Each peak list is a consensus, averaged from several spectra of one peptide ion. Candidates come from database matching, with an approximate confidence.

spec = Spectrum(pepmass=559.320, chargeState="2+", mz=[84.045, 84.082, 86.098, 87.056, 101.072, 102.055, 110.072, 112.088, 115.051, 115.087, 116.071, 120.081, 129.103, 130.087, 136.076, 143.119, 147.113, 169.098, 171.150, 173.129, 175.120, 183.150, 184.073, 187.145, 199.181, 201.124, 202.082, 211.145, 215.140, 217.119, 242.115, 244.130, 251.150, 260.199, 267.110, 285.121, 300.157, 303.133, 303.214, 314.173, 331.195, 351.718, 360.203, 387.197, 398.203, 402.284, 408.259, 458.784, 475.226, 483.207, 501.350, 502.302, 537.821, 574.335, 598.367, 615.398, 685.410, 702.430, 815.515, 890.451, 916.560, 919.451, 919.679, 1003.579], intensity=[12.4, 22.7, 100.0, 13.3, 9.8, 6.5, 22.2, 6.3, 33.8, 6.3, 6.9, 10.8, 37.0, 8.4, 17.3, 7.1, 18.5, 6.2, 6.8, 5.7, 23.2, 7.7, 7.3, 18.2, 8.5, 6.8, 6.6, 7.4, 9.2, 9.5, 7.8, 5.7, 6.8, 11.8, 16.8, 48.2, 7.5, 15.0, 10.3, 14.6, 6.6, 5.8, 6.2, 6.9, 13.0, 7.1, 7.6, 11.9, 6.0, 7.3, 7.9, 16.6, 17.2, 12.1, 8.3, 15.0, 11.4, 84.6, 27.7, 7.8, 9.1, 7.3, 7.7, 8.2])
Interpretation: [Carbamyl]-ASTISNVVRK
Certainty: firm
Modified residues: carbamylation on the N-terminus
Molecular formula: C46H84N16O16
Share of listed intensity explained: 65%
Order not shown by the fragments: none
Fragment annotation: 84.08 [K-NH3 immonium], 86.10 [L/I immonium], 87.06 [a1], 112.09 [R-NH3 immonium], 115.05 [b1], 129.10 [y1-H2O], 130.09 [y1-NH3], 147.11 [y1], 173.13 [internal-IS-CO], 184.07 [b2-H2O], 187.15 [internal-TI-CO], 201.12 [internal-IS], 202.08 [b2], 215.14 [internal-TI], 285.12 [b3-H2O], 303.13 [b3], 303.21 [y2], 351.72 [y6++], 398.20 [b4-H2O], 402.28 [y3], 408.26 [y7++], 458.78 [y8++], 501.35 [y4], 502.30 [y9++], 598.37 [y5-NH3], 615.40 [y5], 685.41 [y6-NH3], 702.43 [y6], 815.52 [y7], 916.56 [y8], 1003.58 [y9]

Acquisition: Sample species: Escherichia coli. Fragment ions were generated by HCD.